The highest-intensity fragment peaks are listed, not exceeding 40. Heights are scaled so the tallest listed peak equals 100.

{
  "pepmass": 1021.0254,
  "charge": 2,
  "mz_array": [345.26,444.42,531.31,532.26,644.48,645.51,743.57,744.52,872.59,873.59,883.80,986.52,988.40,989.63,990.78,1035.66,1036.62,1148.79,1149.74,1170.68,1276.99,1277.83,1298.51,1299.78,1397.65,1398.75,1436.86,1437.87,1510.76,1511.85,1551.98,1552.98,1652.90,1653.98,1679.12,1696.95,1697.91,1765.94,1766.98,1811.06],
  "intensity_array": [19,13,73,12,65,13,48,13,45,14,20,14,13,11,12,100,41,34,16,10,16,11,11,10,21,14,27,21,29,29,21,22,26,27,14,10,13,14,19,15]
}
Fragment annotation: no assignments
Best hit: none found
Measured neutral mass: 2040.036 Da

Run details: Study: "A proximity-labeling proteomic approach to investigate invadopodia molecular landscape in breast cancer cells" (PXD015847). Organism(s): Homo sapiens. The sample: strain: MDA-MB-231; material: cells; extract: avidin pulldown of biotinylated proteins. Digestion was done with trypsin. Recorded on LTQ Orbitrap Velos. The fragment scans are low resolution (about ±0.5 m/z).